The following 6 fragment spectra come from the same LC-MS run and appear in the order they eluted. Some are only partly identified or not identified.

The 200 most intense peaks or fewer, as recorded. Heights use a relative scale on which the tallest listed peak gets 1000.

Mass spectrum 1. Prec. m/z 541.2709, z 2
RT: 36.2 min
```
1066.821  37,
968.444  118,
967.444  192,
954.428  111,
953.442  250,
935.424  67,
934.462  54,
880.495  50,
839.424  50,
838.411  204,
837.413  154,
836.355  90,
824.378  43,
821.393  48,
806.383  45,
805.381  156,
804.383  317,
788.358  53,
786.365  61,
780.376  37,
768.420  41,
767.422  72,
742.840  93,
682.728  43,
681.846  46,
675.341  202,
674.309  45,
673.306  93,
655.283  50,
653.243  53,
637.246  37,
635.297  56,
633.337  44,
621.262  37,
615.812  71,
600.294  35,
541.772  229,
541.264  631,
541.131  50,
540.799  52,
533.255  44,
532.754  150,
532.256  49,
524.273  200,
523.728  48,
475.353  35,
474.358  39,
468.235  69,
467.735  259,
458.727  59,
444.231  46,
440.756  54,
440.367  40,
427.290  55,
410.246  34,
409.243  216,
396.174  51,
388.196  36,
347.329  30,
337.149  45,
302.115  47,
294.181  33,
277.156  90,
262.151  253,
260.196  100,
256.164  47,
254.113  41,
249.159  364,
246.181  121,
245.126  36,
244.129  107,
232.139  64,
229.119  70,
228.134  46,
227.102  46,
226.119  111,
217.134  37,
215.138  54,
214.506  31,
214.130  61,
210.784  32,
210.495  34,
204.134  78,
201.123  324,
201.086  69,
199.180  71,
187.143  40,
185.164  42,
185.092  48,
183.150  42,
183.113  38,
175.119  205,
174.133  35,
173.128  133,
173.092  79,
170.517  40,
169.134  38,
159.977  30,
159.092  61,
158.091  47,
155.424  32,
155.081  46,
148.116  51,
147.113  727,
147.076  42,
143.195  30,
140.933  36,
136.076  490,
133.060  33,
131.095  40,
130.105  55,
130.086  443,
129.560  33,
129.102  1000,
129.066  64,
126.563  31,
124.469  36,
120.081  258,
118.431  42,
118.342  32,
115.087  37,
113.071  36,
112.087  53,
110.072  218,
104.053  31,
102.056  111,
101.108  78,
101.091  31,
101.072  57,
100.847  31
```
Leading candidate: KDWQN[+0.9840]YVK 0.99
Annotation: {"101.072": "imm(Q)", "101.108": "a(1)", "129.102": "y(1)-H2O", "130.086": "y(1)-NH3", "130.105": "y(1)-H2O isotope", "136.076": "imm(Y)", "147.113": "y(1)", "148.116": "y(1) isotope", "159.092": "imm(W)", "226.119": "b(2)-H2O", "227.102": "b(2)-NH3", "244.129": "b(2)", "246.181": "y(2)", "337.149": "b(5)(2+)", "409.243": "y(3)", "410.246": "y(3) isotope", "524.273": "y(4)", "532.256": "precursor-H2O(2+)", "532.754": "precursor-NH3(2+)", "533.255": "precursor-NH3(2+) isotope", "541.264": "precursor(2+)", "635.297": "y(5)-NH3", "655.283": "b(5)-H2O", "821.393": "y(6)-NH3", "836.355": "b(6)", "838.411": "y(6)", "935.424": "b(7)", "953.442": "y(7)"}

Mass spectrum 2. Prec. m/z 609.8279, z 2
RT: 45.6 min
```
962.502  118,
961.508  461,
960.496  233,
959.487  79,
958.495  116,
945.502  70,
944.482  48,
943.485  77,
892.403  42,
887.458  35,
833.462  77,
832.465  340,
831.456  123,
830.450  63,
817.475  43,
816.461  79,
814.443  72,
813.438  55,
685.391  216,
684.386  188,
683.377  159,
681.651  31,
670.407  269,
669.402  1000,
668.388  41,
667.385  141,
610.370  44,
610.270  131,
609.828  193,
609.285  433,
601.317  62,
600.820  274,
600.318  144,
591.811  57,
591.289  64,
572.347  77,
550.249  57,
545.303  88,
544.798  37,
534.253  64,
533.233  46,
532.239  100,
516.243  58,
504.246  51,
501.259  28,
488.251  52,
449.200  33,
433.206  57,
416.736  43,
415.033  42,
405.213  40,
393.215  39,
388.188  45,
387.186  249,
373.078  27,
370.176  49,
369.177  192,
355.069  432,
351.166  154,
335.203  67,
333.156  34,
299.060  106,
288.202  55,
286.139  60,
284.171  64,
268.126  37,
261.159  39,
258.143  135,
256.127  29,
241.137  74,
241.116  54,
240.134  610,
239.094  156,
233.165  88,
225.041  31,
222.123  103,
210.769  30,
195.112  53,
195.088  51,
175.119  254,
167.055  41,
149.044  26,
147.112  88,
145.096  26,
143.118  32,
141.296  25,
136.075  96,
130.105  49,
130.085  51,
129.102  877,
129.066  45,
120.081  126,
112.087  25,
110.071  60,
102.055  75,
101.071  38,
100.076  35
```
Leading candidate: EKEFP[+15.9949]GQVLR 0.50
Annotation: {"101.071": "imm(Q)", "102.055": "a(1)", "112.087": "imm(R-NH3)", "120.081": "imm(F)", "175.119": "y(1)", "240.134": "b(2)-H2O", "241.116": "b(2)-NH3", "241.137": "b(2)-H2O isotope", "258.143": "b(2)", "288.202": "y(2)", "369.177": "b(3)-H2O", "370.176": "b(3)-H2O isotope", "387.186": "b(3)", "388.188": "b(3) isotope", "405.213": "internal KEF", "416.736": "y(7)(2+)", "516.243": "b(4)-H2O", "534.253": "b(4)", "545.303": "y(9)(2+)", "572.347": "y(5)", "600.820": "precursor-H2O(2+)", "601.317": "precursor-H2O(2+) isotope", "609.828": "precursor(2+)", "685.391": "y(6)", "832.465": "y(7)", "833.462": "y(7) isotope", "961.508": "y(8)"}

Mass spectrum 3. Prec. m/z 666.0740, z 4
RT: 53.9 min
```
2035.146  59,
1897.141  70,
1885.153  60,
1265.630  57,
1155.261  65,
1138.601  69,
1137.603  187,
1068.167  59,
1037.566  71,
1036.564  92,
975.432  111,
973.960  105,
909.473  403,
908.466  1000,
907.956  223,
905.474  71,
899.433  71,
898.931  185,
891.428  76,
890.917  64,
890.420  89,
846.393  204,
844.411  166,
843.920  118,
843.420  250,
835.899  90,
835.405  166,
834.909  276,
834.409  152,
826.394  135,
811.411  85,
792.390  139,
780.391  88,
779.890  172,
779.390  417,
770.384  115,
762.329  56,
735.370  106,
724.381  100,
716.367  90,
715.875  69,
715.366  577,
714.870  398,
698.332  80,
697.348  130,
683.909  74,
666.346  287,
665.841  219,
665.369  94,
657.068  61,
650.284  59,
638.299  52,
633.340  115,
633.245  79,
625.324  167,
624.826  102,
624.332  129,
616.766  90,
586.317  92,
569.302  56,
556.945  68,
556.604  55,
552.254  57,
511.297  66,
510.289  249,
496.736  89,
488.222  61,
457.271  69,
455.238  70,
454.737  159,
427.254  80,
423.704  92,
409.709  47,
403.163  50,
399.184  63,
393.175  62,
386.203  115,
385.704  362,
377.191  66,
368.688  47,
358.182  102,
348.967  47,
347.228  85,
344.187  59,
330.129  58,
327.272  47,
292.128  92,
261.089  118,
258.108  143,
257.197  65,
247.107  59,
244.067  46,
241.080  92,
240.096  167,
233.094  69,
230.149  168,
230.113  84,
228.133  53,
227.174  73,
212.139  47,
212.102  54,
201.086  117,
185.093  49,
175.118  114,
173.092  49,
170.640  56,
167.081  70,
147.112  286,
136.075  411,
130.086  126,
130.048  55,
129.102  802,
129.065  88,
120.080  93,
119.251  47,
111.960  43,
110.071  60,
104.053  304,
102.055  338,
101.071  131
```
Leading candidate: KKEAEEMEQEYQTKPSVDYSLK as its M+1 isotope 0.99
Annotation: {"101.071": "imm(Q)", "102.055": "imm(E)", "104.053": "imm(M)", "129.102": "b(2)(2+)", "130.086": "y(1)-NH3", "136.075": "imm(Y)", "147.112": "y(1)", "167.081": "internal PS-H2O", "173.092": "internal EA-CO", "185.093": "internal PS", "201.086": "internal EA", "212.102": "internal QT-H2O", "212.139": "internal TK-H2O", "230.113": "internal QT", "230.149": "internal TK", "233.094": "internal EM-CO", "240.096": "internal EQ-H2O", "257.197": "b(2)", "258.108": "internal EQ", "261.089": "internal EM", "292.128": "internal YQ", "330.129": "internal EAE", "347.228": "y(3)", "358.182": "b(6)(2+)", "393.175": "internal YQT", "399.184": "internal PSVD", "423.704": "b(7)(2+)", "454.737": "y(8)(2+)", "455.238": "y(8)(2+) isotope", "457.271": "b(4)", "488.222": "b(8)(2+)", "510.289": "y(4)", "511.297": "y(4) isotope", "552.254": "b(9)(2+)", "569.302": "y(10)(2+)", "586.317": "b(5)", "616.766": "b(10)(2+)", "624.332": "y(11)-H2O(2+)", "624.826": "y(11)-NH3(2+)", "625.324": "y(5)", "633.340": "y(11)(2+)", "697.348": "b(6)-H2O", "698.332": "b(6)-NH3", "714.870": "y(12)(2+)", "715.366": "b(6)", "716.367": "b(6) isotope", "724.381": "y(6)", "762.329": "b(12)(2+)", "770.384": "y(13)-H2O(2+)", "779.390": "y(13)(2+)", "779.890": "y(13)(2+) isotope", "780.391": "y(13)(2+) 2nd isotope", "811.411": "y(7)", "834.409": "y(14)-H2O(2+)", "834.909": "y(14)-NH3(2+)", "835.405": "y(14)-NH3(2+) isotope", "835.899": "y(14)-NH3(2+) 2nd isotope", "843.420": "y(14)(2+)", "843.920": "y(14)(2+) isotope", "846.393": "b(7)", "898.931": "y(15)-H2O(2+)", "899.433": "y(15)-H2O(2+) isotope", "907.956": "y(15)(2+)", "908.466": "y(8)", "909.473": "y(8) isotope", "975.432": "b(8)", "1036.564": "y(9)", "1037.566": "y(9) isotope", "1137.603": "y(10)", "1138.601": "y(10) isotope"}

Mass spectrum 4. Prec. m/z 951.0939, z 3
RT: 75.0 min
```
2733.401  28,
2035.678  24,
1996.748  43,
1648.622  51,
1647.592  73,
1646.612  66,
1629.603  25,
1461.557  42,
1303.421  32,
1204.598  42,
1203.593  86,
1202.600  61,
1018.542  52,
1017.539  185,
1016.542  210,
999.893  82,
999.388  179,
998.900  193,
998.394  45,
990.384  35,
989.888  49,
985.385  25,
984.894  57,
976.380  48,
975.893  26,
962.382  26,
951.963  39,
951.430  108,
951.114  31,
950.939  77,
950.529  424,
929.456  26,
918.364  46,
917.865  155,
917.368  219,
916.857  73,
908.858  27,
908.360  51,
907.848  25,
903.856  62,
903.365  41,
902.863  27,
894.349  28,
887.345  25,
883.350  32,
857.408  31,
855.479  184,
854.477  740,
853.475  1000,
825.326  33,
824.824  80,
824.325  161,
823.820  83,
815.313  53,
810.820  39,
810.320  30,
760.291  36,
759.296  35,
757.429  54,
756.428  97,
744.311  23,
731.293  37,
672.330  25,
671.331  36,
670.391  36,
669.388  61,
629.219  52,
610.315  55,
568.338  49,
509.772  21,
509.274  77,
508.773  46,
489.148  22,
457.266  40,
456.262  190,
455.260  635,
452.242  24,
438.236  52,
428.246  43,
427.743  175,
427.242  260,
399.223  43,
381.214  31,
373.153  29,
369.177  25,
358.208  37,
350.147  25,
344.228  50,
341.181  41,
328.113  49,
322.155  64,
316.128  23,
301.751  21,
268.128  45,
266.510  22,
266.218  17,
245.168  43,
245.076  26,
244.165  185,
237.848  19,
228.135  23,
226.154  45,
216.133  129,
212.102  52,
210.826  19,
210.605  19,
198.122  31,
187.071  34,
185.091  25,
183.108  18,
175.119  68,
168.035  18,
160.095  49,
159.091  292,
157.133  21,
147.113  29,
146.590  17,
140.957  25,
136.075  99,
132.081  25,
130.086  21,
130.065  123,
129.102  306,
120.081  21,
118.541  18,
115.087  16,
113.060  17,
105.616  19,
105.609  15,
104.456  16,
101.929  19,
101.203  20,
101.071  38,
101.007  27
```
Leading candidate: SKKPDDWDEEDDGEWYPSTIPNPK as its M+3 isotope 0.99
Annotation: {"129.102": "y(1)-H2O", "130.086": "y(1)-NH3", "136.075": "imm(Y)", "147.113": "y(1)", "159.091": "imm(W)", "160.095": "imm(W) isotope", "185.091": "internal PS", "187.071": "internal GE", "198.122": "b(2)-H2O", "212.102": "internal PN", "216.133": "b(2)", "226.154": "y(2)-H2O", "228.135": "y(4)(2+)", "244.165": "y(2)", "245.076": "internal DE", "245.168": "y(2) isotope", "316.128": "internal EW", "322.155": "internal WY-CO", "328.113": "internal PDD", "341.181": "y(3)-NH3", "344.228": "b(3)", "350.147": "internal WY", "358.208": "y(3)", "399.223": "internal PSTI", "427.242": "y(8)(2+)", "427.743": "y(8)(2+) isotope", "428.246": "y(8)(2+) 2nd isotope", "438.236": "y(4)-NH3", "455.260": "y(4)", "456.262": "y(4) isotope", "457.266": "y(4) 2nd isotope", "489.148": "internal DEED", "508.773": "y(9)(2+)", "509.274": "y(9)(2+) isotope", "509.772": "y(9)(2+) 2nd isotope", "568.338": "y(5)", "610.315": "internal PSTIPN", "629.219": "internal PDDWD", "669.388": "y(6)", "670.391": "y(6) isotope", "671.331": "b(6)", "672.330": "b(6) isotope", "756.428": "y(7)", "757.429": "y(7) isotope", "759.296": "b(13)(2+)", "815.313": "b(14)-NH3(2+)", "823.820": "b(14)(2+)", "824.325": "b(14)(2+) isotope", "824.824": "b(14)(2+) 2nd isotope", "825.326": "b(14)(2+) 3rd isotope", "853.475": "y(8)", "854.477": "y(8) isotope", "855.479": "y(8) 2nd isotope", "857.408": "b(7)", "907.848": "b(15)-H2O(2+)", "908.360": "b(15)-NH3(2+)", "908.858": "b(15)-NH3(2+) isotope", "916.857": "b(15)(2+)", "989.888": "b(16)-NH3(2+)", "990.384": "b(16)-NH3(2+) isotope", "998.394": "b(16)(2+)", "998.900": "b(16)(2+) isotope", "1016.542": "y(9)", "1017.539": "y(9) isotope", "1018.542": "y(9) 2nd isotope", "1202.600": "y(10)", "1203.593": "y(10) isotope", "1204.598": "y(10) 2nd isotope", "1629.603": "b(14)-NH3", "1646.612": "b(14)"}

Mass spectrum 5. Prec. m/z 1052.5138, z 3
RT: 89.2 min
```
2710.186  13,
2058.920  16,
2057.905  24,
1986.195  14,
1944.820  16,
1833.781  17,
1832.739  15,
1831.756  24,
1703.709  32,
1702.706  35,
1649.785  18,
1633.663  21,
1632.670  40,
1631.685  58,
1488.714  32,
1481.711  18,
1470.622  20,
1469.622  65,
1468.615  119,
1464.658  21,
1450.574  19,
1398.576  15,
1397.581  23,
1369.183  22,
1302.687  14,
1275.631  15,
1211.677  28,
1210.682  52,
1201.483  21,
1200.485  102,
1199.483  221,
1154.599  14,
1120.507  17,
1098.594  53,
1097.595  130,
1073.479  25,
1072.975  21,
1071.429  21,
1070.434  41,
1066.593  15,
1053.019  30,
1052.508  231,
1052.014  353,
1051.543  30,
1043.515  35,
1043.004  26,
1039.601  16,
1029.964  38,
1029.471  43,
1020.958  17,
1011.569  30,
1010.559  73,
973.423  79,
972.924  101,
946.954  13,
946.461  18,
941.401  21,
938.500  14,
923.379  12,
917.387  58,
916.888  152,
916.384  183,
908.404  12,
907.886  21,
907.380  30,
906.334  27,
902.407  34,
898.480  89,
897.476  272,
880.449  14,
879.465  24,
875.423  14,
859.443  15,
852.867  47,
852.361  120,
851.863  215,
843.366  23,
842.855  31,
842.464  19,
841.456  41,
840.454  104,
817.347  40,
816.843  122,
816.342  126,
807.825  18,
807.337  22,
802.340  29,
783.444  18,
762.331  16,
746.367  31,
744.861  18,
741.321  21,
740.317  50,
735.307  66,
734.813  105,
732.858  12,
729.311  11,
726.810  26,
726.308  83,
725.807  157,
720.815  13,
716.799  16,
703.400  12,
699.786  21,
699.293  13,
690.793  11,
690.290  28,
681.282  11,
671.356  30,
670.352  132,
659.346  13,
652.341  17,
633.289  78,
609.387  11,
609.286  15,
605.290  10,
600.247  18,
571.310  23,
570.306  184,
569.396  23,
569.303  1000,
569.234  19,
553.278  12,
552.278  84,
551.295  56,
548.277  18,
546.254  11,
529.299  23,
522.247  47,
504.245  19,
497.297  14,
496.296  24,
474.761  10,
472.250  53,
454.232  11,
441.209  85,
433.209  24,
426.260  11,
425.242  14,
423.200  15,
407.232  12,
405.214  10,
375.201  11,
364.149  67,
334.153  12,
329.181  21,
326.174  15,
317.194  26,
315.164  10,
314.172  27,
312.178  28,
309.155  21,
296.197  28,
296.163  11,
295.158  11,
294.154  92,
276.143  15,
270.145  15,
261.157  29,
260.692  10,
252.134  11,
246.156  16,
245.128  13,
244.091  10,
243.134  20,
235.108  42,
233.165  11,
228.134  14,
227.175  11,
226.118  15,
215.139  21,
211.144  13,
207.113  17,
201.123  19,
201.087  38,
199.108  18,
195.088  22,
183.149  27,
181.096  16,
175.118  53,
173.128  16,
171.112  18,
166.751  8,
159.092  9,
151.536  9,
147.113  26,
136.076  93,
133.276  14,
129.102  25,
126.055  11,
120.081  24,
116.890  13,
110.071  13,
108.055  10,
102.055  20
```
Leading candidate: HGVPMSMGGSEEPTAYAELISIGGLTPPNNK as its M+1 isotope 0.99
Annotation: {"102.055": "imm(E)", "110.071": "imm(H)", "129.102": "y(1)-H2O", "136.076": "imm(Y)", "147.113": "y(1)", "171.112": "internal IG", "173.128": "internal IS-CO", "181.096": "internal PT-H2O", "195.088": "b(2)", "199.108": "internal PT", "201.087": "internal AE", "201.123": "internal IS", "207.113": "internal AY-CO", "215.139": "internal LT", "227.175": "internal LI", "228.134": "internal IGG", "235.108": "internal AY", "243.134": "internal EL", "252.134": "internal PTA-H2O", "261.157": "y(2)", "270.145": "internal PTA", "276.143": "b(3)-H2O", "294.154": "b(3)", "295.158": "b(3) isotope", "309.155": "internal PPN", "314.172": "internal AEL", "315.164": "internal SIGG", "329.181": "internal GGLT", "364.149": "internal YAE", "375.201": "y(3)", "423.200": "internal PPNN", "433.209": "internal PTAY", "472.250": "y(4)", "504.245": "b(5)-H2O", "522.247": "b(5)", "552.278": "y(5)-NH3", "553.278": "y(5)-NH3 isotope", "569.303": "y(5)", "570.306": "y(5) isotope", "571.310": "y(5) 2nd isotope", "600.247": "b(12)(2+)", "609.286": "b(6)", "633.289": "internal PTAYAE", "652.341": "y(6)-H2O", "670.352": "y(6)", "671.356": "y(6) isotope", "690.290": "b(14)-H2O(2+)", "690.793": "b(14)-H2O(2+) isotope", "699.293": "b(14)(2+)", "725.807": "b(15)-H2O(2+)", "726.308": "b(15)-H2O(2+) isotope", "726.810": "b(15)-H2O(2+) 2nd isotope", "734.813": "b(15)(2+)", "740.317": "b(7)", "741.321": "b(7) isotope", "783.444": "y(7)", "807.337": "b(16)-H2O(2+)", "816.342": "b(16)(2+)", "816.843": "b(16)(2+) isotope", "817.347": "b(16)(2+) 2nd isotope", "840.454": "y(8)", "841.456": "y(8) isotope", "842.464": "y(8) 2nd isotope", "842.855": "b(17)-H2O(2+)", "851.863": "b(17)(2+)", "852.361": "b(17)(2+) isotope", "852.867": "b(17)(2+) 2nd isotope", "879.465": "y(17)(2+)", "880.449": "y(9)-NH3", "897.476": "y(9)", "898.480": "y(9) isotope", "907.380": "b(18)-H2O(2+)", "907.886": "b(18)-H2O(2+) isotope", "916.384": "b(18)(2+)", "916.888": "b(18)(2+) isotope", "917.387": "b(18)(2+) 2nd isotope", "923.379": "b(10)-H2O", "941.401": "b(10)", "972.924": "b(19)(2+)", "973.423": "b(19)(2+) isotope", "1010.559": "y(10)", "1011.569": "y(10) isotope", "1029.471": "b(20)(2+)", "1029.964": "b(20)(2+) isotope", "1070.434": "b(11)", "1071.429": "b(11) isotope", "1072.975": "b(21)(2+)", "1073.479": "b(21)(2+) isotope", "1097.595": "y(11)", "1098.594": "y(11) isotope", "1120.507": "b(22)-H2O(2+)", "1199.483": "b(12)", "1200.485": "b(12) isotope", "1201.483": "b(12) 2nd isotope", "1210.682": "y(12)", "1211.677": "y(12) isotope", "1397.581": "b(14)", "1398.576": "b(14) isotope", "1468.615": "b(15)", "1469.622": "b(15) isotope", "1470.622": "b(15) 2nd isotope", "1631.685": "b(16)", "1702.706": "b(17)", "1703.709": "b(17) isotope", "1831.756": "b(18)", "1944.820": "b(19)", "2057.905": "b(20)", "2058.920": "b(20) isotope"}

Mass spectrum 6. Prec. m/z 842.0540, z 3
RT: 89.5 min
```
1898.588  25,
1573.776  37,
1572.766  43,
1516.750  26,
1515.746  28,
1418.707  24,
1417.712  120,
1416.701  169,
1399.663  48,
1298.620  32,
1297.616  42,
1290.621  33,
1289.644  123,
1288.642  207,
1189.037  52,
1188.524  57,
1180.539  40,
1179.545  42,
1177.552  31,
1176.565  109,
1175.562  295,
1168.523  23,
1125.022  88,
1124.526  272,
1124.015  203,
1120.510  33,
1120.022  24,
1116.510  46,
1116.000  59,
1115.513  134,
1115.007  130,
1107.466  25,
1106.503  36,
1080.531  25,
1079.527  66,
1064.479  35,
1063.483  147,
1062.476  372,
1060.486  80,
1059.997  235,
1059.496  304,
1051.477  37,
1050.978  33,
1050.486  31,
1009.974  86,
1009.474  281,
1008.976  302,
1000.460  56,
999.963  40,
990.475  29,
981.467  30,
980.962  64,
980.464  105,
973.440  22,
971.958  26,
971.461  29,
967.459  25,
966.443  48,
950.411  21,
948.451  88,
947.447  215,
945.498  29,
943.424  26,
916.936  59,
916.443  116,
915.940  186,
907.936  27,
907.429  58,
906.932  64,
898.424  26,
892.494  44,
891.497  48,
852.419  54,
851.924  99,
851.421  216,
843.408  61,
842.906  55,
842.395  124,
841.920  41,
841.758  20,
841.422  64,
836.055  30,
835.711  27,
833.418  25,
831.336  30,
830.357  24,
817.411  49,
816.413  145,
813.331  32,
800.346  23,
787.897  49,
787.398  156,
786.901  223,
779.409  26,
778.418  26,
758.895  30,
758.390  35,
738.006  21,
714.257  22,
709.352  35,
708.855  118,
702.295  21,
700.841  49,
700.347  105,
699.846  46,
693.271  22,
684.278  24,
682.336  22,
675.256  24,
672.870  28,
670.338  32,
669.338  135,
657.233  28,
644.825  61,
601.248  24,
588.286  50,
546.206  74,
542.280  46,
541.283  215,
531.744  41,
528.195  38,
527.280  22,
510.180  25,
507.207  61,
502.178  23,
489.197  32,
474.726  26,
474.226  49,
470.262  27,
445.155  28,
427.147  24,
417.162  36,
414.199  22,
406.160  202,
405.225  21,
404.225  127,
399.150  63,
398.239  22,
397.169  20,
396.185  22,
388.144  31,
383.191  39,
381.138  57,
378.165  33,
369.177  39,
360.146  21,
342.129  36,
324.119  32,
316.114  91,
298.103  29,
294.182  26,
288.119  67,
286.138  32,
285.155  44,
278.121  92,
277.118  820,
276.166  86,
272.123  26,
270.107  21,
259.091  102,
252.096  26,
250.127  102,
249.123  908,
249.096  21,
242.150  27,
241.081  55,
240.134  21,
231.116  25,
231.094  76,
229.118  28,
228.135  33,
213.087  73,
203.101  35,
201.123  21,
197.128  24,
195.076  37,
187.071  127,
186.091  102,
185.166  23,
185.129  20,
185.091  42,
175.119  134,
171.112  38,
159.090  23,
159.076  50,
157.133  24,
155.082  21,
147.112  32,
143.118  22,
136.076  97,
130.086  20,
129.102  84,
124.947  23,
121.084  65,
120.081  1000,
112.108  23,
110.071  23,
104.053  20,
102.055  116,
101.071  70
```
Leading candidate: FEETGEEEGVQLLDMFQHQTR as its M+1 isotope 0.99
Annotation: {"101.071": "imm(Q)", "102.055": "imm(E)", "104.053": "imm(M)", "110.071": "imm(H)", "120.081": "imm(F)", "121.084": "imm(F) isotope", "159.076": "internal TG", "175.119": "y(1)", "187.071": "internal GE", "201.123": "internal LD-CO", "228.135": "internal VQ", "229.118": "internal LD", "241.081": "internal EE-H2O", "242.150": "internal QL", "249.123": "a(2)", "250.127": "a(2) isotope", "259.091": "internal EE", "270.107": "internal ETG-H2O", "276.166": "y(2)", "277.118": "b(2)", "278.121": "b(2) isotope", "285.155": "internal GVQ", "286.138": "internal EGV", "288.119": "internal ETG", "298.103": "internal GEE-H2O", "316.114": "internal GEE", "378.165": "a(3)", "388.144": "b(3)-H2O", "398.239": "internal GVQL", "404.225": "y(3)", "405.225": "y(3) isotope", "406.160": "b(3)", "414.199": "internal EGVQ", "417.162": "internal EETG", "445.155": "internal GEEE", "470.262": "internal QLLD", "474.226": "y(7)(2+)", "474.726": "y(7)(2+) isotope", "489.197": "b(4)-H2O", "507.207": "b(4)", "531.744": "y(8)(2+)", "541.283": "y(4)", "588.286": "y(9)(2+)", "644.825": "y(10)(2+)", "669.338": "y(5)", "670.338": "y(5) isotope", "675.256": "b(6)-H2O", "693.271": "b(6)", "699.846": "y(11)-H2O(2+)", "700.347": "y(11)-NH3(2+)", "708.855": "y(11)(2+)", "709.352": "y(11)(2+) isotope", "758.390": "y(12)(2+)", "758.895": "y(12)(2+) isotope", "786.901": "y(13)(2+)", "787.398": "y(13)(2+) isotope", "787.897": "y(13)(2+) 2nd isotope", "816.413": "y(6)", "817.411": "y(6) isotope", "835.711": "precursor-H2O(3+)", "851.421": "y(14)(2+)", "851.924": "y(14)(2+) isotope", "852.419": "y(14)(2+) 2nd isotope", "906.932": "y(15)-H2O(2+)", "907.429": "y(15)-H2O(2+) isotope", "907.936": "y(15)-H2O(2+) 2nd isotope", "915.940": "y(15)(2+)", "916.443": "y(15)(2+) isotope", "916.936": "y(15)(2+) 2nd isotope", "947.447": "y(7)", "948.451": "y(7) isotope", "971.461": "y(16)-H2O(2+)", "971.958": "y(16)-H2O(2+) isotope", "980.464": "y(16)(2+)", "980.962": "y(16)(2+) isotope", "981.467": "y(16)(2+) 2nd isotope", "999.963": "y(17)-H2O(2+)", "1000.460": "y(17)-NH3(2+)", "1008.976": "y(17)(2+)", "1009.474": "y(17)(2+) isotope", "1009.974": "y(17)(2+) 2nd isotope", "1050.486": "y(18)-H2O(2+)", "1059.496": "y(18)(2+)", "1059.997": "y(18)(2+) isotope", "1062.476": "y(8)", "1063.483": "y(8) isotope", "1064.479": "y(8) 2nd isotope", "1115.007": "y(19)-H2O(2+)", "1115.513": "y(19)-H2O(2+) isotope", "1124.015": "y(19)(2+)", "1124.526": "y(19)(2+) isotope", "1125.022": "y(19)(2+) 2nd isotope", "1175.562": "y(9)", "1176.565": "y(9) isotope", "1179.545": "y(20)-H2O(2+)", "1188.524": "y(20)(2+)", "1288.642": "y(10)", "1289.644": "y(10) isotope", "1399.663": "y(11)-NH3", "1416.701": "y(11)", "1417.712": "y(11) isotope", "1418.707": "y(11) 2nd isotope"}

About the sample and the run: Organism of origin: Marchantia polymorpha. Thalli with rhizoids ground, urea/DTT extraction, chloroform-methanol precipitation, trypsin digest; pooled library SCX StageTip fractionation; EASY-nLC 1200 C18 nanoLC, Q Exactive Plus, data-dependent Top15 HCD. Experimental condition: run type: fraction series; material: thallus with rhizoids; pooled conditions: Tak-1, Tak-2, Mpfer-1, Mpmri-1; extract: strong cation exchange fractionation; fraction: SCX fraction 8. Peptides were generated by digestion with trypsin. Instrument: Q Exactive Plus (fragmentation by HCD).